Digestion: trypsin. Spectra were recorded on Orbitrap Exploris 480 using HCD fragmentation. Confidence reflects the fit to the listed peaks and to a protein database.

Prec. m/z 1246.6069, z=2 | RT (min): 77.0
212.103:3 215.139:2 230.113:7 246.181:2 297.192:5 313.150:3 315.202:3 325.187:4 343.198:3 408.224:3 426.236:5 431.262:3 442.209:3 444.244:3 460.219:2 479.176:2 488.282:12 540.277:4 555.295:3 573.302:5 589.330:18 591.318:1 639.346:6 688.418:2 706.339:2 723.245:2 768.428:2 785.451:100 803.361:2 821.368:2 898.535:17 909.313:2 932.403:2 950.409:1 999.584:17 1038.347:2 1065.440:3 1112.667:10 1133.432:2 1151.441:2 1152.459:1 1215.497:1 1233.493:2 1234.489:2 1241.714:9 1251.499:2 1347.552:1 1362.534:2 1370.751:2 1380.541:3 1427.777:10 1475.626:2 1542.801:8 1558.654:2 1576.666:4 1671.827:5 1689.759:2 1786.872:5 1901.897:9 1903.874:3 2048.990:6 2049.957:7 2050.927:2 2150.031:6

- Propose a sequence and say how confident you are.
  AGTITFDDEDGEELTLPVTGGQVK
Probability correct: 99%

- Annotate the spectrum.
  785.451 [y8], 589.330 [y6], 898.535 [y9], 999.584 [y10], 488.282 [y5], 1427.777 [y14], 1112.667 [y11], 1241.714 [y12], 1901.897 [y18], 1542.801 [y15], 230.113 [b3], 2150.031 [y20], 426.236 [b5-H2O], 1786.872 [y17], 573.302 [b6-H2O], 325.187 [b4-H2O], 540.277 [int(PVTGGQ)], 1576.666 [b15-H2O], 212.103 [b3-H2O], 315.202 [a4], 431.262 [y4], 1380.541 [b13], 1903.874 [b18], 1065.440 [b10], 444.244 [b5], 343.198 [b4], 1234.489 [b12-H2O isotope], 1233.493 [b12-H2O], 1370.751 [y13], 479.176 [int(TFDD)], 706.339 [b7], 1689.759 [b16-H2O], 1251.499 [b12], 821.368 [b8], 1362.534 [b13-H2O], 246.181 [y2], 932.403 [b9-H2O], 1475.626 [b14-H2O], 803.361 [b8-H2O], 215.139 [int(TI)], 768.428 [y8-NH3], 950.409 [b9], 591.318 [b6]